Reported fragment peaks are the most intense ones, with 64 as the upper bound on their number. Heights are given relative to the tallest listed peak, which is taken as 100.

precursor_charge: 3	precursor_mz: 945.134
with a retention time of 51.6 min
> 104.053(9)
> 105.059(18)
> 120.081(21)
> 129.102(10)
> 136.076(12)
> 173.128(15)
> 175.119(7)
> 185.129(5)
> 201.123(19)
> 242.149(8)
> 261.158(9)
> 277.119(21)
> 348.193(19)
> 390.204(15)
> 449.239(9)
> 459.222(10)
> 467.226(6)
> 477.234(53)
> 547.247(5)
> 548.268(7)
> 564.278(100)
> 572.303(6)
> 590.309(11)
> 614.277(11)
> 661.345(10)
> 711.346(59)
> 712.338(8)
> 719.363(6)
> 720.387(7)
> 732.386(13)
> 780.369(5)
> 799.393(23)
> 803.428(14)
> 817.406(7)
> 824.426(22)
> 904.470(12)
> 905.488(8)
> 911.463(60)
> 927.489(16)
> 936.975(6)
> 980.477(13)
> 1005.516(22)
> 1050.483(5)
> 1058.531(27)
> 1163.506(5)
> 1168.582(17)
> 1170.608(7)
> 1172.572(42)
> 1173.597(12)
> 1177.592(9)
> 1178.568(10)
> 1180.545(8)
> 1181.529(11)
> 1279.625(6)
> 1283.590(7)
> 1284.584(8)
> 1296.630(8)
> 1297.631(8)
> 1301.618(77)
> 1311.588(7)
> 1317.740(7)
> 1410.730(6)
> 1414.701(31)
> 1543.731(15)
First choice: LMNETGINSGYMILQYTTAALASENK
Estimated confidence: high
Also possible: none
Modified residues: none
Elemental formula: C122H197N31O42S2
Theoretical neutral mass: 2832.3674 Da
Intensity explained: 25%
Bonds covered: 14 of 25
Observed mass: 2832.380 Da
Peaks accounted for:
> 104.053(9) "immonium M"
> 105.059(18) "none"
> 120.081(21) "none"
> 129.102(10) "y1-H2O+"
> 136.076(12) "immonium Y"
> 173.128(15) "none"
> 175.119(7) "none"
> 185.129(5) "none"
> 201.123(19) "none"
> 242.149(8) "none"
> 261.158(9) "y2+"
> 277.119(21) "none"
> 348.193(19) "none"
> 390.204(15) "y3+"
> 449.239(9) "none"
> 459.222(10) "y4-H2O+"
> 467.226(6) "none"
> 477.234(53) "y4+"
> 547.247(5) "none"
> 548.268(7) "y5+"
> 564.278(100) "none"
> 572.303(6) "none"
> 590.309(11) "none"
> 614.277(11) "none"
> 661.345(10) "y6+"
> 711.346(59) "none"
> 712.338(8) "none"
> 719.363(6) "none"
> 720.387(7) "none"
> 732.386(13) "y7+"
> 780.369(5) "none"
> 799.393(23) "none"
> 803.428(14) "y8+"
> 817.406(7) "none"
> 824.426(22) "none"
> 904.470(12) "y9+"
> 905.488(8) "none"
> 911.463(60) "none"
> 927.489(16) "none"
> 936.975(6) "none"
> 980.477(13) "none"
> 1005.516(22) "y10+"
> 1050.483(5) "none"
> 1058.531(27) "none"
> 1163.506(5) "b11-NH3+"
> 1168.582(17) "y11+"
> 1170.608(7) "none"
> 1172.572(42) "none"
> 1173.597(12) "y22++"
> 1177.592(9) "none"
> 1178.568(10) "none"
> 1180.545(8) "b11+"
> 1181.529(11) "none"
> 1279.625(6) "y12-NH3+"
> 1283.590(7) "none"
> 1284.584(8) "none"
> 1296.630(8) "y12+"
> 1297.631(8) "y12+ 13C"
> 1301.618(77) "none"
> 1311.588(7) "b12+"
> 1317.740(7) "none"
> 1410.730(6) "none"
> 1414.701(31) "none"
> 1543.731(15) "none"

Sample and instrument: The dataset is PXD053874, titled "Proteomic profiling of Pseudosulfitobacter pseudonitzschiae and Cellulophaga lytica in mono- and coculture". Species listed for the study: Cellulophaga lytica and Pseudosulfitobacter pseudonitzschiae. Sample details: material: cells from agar colonies; medium: RMAR agar (1.2% agar). Proteolytic enzyme: trypsin. The spectra come from Orbitrap Exploris 480, and fragmentation was by HCD.